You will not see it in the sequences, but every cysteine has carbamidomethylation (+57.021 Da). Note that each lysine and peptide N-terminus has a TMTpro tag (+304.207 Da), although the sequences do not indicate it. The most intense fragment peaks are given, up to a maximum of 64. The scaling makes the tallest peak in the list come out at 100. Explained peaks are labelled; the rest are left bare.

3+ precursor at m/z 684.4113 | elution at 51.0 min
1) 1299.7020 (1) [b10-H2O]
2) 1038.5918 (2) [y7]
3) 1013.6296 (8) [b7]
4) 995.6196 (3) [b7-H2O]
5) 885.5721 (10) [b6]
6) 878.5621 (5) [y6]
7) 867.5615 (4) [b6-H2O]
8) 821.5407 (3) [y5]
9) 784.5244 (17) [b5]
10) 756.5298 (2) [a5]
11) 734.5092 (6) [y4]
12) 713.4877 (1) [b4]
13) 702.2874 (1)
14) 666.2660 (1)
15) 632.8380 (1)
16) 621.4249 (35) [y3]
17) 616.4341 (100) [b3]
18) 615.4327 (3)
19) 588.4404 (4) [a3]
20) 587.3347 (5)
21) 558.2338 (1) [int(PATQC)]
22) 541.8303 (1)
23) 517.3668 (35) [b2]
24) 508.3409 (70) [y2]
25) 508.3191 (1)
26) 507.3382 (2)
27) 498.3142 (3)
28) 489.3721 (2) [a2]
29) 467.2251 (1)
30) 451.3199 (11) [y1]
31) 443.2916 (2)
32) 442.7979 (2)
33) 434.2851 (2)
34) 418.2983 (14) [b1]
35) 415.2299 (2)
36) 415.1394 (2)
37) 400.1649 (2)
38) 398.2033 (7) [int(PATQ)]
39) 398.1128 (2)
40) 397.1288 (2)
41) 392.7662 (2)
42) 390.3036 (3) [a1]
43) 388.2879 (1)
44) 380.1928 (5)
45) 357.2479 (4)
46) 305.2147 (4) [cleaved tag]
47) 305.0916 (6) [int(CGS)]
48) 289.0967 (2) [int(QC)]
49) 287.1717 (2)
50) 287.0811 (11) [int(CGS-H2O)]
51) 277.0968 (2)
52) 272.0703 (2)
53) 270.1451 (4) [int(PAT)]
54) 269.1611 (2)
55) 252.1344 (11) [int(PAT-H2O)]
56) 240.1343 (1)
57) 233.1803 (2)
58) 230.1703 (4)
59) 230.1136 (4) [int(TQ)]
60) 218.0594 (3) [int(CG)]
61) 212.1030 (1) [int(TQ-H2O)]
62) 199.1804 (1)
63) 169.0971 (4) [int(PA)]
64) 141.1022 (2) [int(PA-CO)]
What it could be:
  LVVPATQCGSLIGK (prob. 99%)
Mods: only the fixed ones
Chemical formula: C79[13C]14H161N19[15N]4O25S
Calculated mass: 2050.2106 Da
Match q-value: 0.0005
From protein: Poly(rC)-binding protein 1 (Pcbp1, P60335)
Protein's organism: Mus musculus
Stretches of unproven order: none

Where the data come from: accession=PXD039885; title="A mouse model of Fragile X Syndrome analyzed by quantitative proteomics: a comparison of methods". Source organism: Mus musculus. Sample details: material: cerebellum; tmt mix: wild type and Fmr1 knockout. The protease here was trypsin. Fragmentation by HCD; spectra measured on Orbitrap Eclipse.